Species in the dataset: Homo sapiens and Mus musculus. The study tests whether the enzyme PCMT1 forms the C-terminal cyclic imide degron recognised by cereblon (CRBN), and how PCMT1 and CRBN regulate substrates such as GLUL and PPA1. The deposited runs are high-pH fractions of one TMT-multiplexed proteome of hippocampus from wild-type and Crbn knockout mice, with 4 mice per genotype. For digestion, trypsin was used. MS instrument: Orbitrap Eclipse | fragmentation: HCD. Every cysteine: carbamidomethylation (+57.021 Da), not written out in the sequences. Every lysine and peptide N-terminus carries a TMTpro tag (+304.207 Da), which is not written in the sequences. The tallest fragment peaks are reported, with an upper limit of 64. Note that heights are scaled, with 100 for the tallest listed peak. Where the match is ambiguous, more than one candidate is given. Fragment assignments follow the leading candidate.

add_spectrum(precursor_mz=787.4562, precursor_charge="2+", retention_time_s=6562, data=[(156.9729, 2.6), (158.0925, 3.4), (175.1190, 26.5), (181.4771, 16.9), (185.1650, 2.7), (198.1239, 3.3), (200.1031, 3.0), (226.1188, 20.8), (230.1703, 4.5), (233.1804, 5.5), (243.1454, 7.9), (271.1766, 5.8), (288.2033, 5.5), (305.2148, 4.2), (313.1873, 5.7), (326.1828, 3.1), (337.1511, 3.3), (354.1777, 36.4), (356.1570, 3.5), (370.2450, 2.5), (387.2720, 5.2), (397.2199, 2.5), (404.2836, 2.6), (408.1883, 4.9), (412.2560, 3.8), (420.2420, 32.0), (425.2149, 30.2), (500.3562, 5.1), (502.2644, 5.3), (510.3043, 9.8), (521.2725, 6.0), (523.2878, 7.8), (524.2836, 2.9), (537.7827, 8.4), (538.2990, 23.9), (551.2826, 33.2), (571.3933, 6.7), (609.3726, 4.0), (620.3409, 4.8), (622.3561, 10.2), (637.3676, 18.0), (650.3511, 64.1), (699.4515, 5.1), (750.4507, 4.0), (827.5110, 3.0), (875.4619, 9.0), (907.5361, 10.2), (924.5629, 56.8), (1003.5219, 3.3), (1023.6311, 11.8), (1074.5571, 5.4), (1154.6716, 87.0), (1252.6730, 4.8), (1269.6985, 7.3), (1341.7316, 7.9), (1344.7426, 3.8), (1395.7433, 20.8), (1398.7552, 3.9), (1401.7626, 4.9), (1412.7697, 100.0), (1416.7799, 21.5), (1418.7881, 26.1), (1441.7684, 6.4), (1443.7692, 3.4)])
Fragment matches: [(175.1190, "y(1)"), (288.2033, "y(2)"), (387.2720, "y(3)"), (500.3562, "y(4)"), (571.3933, "y(5)"), (699.4515, "y(6)"), (827.5110, "y(7)"), (924.5629, "y(8)"), (1023.6311, "y(9)"), (1154.6716, "y(10)"), (420.2420, "b(1)"), (551.2826, "b(2)"), (650.3511, "b(3)"), (875.4619, "b(5)"), (1003.5219, "b(6)"), (1074.5571, "b(7)"), (158.0925, "y(1)-NH3"), (271.1766, "y(2)-NH3"), (370.2450, "y(3)-NH3"), (907.5361, "y(8)-NH3"), (523.2878, "a(2)"), (622.3561, "a(3)"), (198.1239, "int. PQ-CO"), (200.1031, "int. QA"), (226.1188, "int. PQ"), (313.1873, "int. QAL"), (354.1777, "int. PQQ"), (412.2560, "int. QALV"), (425.2149, "int. PQQA"), (538.2990, "int. PQQAL"), (637.3676, "int. PQQALV"), (305.2148, "cleaved tag")]
Peptide call: N[Deamidated]MVPQQALVIR [0.99]
Modified residues: deamidation on N1 | Formula: C63[13C]7H121N17[15N]2O19S | Error: -0.2 ppm | Bonds covered: 10 of 10 | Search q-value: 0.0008 | Order taken from the database: none